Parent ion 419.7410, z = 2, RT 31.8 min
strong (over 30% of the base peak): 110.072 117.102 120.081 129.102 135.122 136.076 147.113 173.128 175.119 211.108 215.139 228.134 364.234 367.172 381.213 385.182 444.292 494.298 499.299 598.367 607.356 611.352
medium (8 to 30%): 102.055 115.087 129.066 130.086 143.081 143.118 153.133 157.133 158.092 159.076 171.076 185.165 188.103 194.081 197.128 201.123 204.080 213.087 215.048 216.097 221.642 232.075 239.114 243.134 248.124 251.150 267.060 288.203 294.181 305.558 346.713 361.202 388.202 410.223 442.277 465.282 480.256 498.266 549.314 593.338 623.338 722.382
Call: VQLLHTQ, 99%
Modified residues: none
Formula: C37H63N11O11
Monoisotopic mass: 837.4709 Da
Precursor mass error: -4.1 ppm
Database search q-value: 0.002
Neutral mass: 837.467 Da
Peak assignments: 110.072 imm. H | 129.066 y(1)-H2O | 211.108 b(2)-NH3 | 228.134 b(2) | 248.124 y(2) | 361.202 y(6)-H2O^2 | 364.234 LLH internal | 367.172 y(3)-H2O | 385.182 y(3) | 465.282 LLHT internal | 480.256 y(4)-H2O | 498.266 y(4) | 593.338 y(5)-H2O | 611.352 y(5) | 722.382 y(6)-NH3

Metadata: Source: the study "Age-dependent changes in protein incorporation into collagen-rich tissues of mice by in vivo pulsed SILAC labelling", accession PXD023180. Source species: Mus musculus. Recorded for this sample: treatment: pulsed SILAC heavy lysine diet. Proteolysis: trypsin. MS2 fragmentation method: HCD.